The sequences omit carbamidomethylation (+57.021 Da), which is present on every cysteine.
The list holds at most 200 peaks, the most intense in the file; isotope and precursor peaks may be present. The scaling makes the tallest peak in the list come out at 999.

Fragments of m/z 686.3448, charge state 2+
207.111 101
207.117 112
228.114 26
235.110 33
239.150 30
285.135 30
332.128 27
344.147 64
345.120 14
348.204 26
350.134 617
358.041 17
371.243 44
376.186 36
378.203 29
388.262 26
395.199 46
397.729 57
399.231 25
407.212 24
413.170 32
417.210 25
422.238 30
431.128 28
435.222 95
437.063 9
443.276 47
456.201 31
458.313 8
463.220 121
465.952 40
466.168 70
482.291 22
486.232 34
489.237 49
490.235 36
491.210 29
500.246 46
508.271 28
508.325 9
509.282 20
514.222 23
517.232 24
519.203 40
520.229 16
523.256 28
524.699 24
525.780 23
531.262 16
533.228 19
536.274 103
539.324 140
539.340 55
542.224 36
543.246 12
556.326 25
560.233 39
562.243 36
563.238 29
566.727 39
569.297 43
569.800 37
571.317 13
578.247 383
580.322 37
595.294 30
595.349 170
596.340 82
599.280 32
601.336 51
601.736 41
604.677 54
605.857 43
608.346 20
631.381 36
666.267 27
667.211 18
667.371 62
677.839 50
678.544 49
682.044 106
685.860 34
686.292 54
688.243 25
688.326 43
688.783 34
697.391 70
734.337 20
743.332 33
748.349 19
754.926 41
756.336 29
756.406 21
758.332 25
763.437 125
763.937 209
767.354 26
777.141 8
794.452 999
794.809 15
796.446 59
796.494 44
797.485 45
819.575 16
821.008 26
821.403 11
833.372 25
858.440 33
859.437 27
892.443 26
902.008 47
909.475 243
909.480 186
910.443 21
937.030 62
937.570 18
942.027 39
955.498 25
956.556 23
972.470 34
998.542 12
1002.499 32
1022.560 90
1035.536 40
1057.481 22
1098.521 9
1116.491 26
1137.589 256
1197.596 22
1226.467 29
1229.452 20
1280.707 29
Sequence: SFDLDPTGPAPVR (confidence 99%)
Mods: none; Formula: C61H94N16O20; Mass error: -5.8 ppm; Bond coverage: 10 of 12; From protein: M61 glycyl aminopeptidase (CCNA_03146, A0A0H3CCH2); Observed mass: 1370.675 Da; Residues whose order the peaks leave open: S1-F2, P9-A10
Ion assignments:
  794.452 y8
  350.134 b3
  578.247 b5
  1137.589 y11
  909.480 y9
  539.324 y5
  463.220 b4
  207.111 a2
  435.222 a4
  1022.560 y10
  596.340 y6
  697.391 y7
  344.147 int(DLD)
  397.729 y8++
  677.839 precursor-NH3++
  371.243 y3
  569.297 y11++
  560.233 b5-H2O
  569.800 y11++ 13C
  376.186 int(FDL)
  235.110 b2
  491.210 int(FDLD)
  332.128 b3-H2O
  892.443 y9-NH3
  758.332 b7-H2O
  833.372 b8
  1197.596 b12
  1098.521 b11

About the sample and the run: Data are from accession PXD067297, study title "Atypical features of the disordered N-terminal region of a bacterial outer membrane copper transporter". The sample derives from Caulobacter vibrioides NA1000. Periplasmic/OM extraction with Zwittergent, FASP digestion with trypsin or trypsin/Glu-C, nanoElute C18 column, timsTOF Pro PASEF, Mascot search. Protease used: trypsin. Run on timsTOF Pro.